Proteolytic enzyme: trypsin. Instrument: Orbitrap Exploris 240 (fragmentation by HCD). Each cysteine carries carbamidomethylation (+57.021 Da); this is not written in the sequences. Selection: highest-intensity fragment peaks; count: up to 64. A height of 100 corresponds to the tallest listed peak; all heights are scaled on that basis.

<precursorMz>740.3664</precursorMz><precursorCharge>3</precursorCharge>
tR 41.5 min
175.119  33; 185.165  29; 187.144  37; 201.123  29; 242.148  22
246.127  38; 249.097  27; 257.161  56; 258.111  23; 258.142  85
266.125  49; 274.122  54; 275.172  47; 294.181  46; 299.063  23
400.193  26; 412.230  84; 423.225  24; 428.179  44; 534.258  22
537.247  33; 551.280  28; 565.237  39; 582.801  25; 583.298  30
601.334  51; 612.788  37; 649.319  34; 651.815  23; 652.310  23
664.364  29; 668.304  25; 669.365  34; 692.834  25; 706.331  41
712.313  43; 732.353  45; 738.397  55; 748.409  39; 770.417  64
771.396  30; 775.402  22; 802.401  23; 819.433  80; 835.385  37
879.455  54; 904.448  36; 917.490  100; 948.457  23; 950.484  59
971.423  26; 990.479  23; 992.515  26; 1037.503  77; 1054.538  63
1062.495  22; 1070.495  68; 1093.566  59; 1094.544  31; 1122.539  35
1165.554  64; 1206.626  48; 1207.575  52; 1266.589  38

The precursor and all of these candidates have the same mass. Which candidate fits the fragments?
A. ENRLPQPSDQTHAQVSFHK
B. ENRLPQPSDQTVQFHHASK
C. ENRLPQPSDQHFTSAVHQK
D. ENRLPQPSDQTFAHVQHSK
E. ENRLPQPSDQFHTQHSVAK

ENRLPQPSDQHFTSAVHQK (C). Matches (b and y ions) = 8 for A, 8 for B, 14 for C, 8 for D and 9 for E.

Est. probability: 0.99
Peaks accounted for: 917.490 = y8, 258.142 = y2-NH3, 412.230 = y3, 1037.503 = b9, 770.417 = y7, 1165.554 = b10, 1054.538 = y9, 257.161 = y2-H2O, 738.397 = b6, 275.172 = y2, 732.353 = y13-H2O(2+), 428.179 = internal-QPSD, 565.237 = internal-PSDQH, 904.448 = b16(2+), 669.365 = y6, 649.319 = y11(2+), 583.298 = y10-NH3(2+), 400.193 = b3, 582.801 = y10-H2O(2+), 692.834 = y12(2+), 652.310 = b11(2+) iso1, 651.815 = b11(2+)